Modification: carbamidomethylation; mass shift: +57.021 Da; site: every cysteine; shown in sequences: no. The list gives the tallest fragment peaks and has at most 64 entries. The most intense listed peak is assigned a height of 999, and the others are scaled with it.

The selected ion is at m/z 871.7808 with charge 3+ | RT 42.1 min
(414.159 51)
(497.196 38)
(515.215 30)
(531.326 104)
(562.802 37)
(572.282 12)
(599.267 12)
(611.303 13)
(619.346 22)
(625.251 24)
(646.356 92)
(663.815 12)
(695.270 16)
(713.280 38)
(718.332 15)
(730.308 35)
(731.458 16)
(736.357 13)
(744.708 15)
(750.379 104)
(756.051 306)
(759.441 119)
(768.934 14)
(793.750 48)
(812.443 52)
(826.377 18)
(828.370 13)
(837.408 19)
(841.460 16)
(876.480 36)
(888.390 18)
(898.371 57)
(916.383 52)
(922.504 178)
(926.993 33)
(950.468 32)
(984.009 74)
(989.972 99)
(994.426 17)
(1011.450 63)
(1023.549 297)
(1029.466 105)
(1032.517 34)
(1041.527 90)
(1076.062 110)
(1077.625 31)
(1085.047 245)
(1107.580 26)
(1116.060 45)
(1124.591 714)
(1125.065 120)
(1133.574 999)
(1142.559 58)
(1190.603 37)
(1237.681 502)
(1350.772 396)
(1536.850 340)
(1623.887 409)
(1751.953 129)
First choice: FSLPSDNTQSWLLTTYLDKDLR
P(correct): 0.99
Mods: none | Elemental formula: C118H181N29O38 | Monoisotopic mass: 2612.3122 Da | Precursor error: +3.2 ppm | Backbone bonds with an ion: 17 of 21 | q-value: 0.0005 | Measured neutral mass: 2612.321 Da | Residues the ladder does not order: F1-S2, K19-R22
Explained peaks:
- y(19)²⁺, 1133.574
- y(9), 1124.591
- y(10), 1237.681
- y(13), 1623.887
- y(11), 1350.772
- y(12), 1536.850
- y(19)³⁺, 756.051
- y(8), 1023.549
- y(18)²⁺, 1085.047
- y(7), 922.504
- y(14), 1751.953
- y(19)-NH3²⁺, 1125.065
- y(6), 759.441
- y(4), 531.326
- y(5), 646.356
- y(17)²⁺, 1041.527
- y(16)²⁺, 984.009
- y(13)²⁺, 812.443
- y(20)³⁺, 793.750
- y(9)²⁺, 562.802
- y(14)²⁺, 876.480
- y(17)-H2O²⁺, 1032.517
- y(15)²⁺, 926.993
- y(9)-NH3, 1107.580
- y(10)²⁺, 619.346
- y(12)²⁺, 768.934

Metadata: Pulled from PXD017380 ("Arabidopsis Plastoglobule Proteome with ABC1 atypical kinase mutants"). The sample comes from Arabidopsis thaliana. Recorded for this sample: strain: Col-0; time: 2.5 weeks growth; medium: soil, 16 hour photoperiod. The digestion used trypsin. The data come from Q Exactive.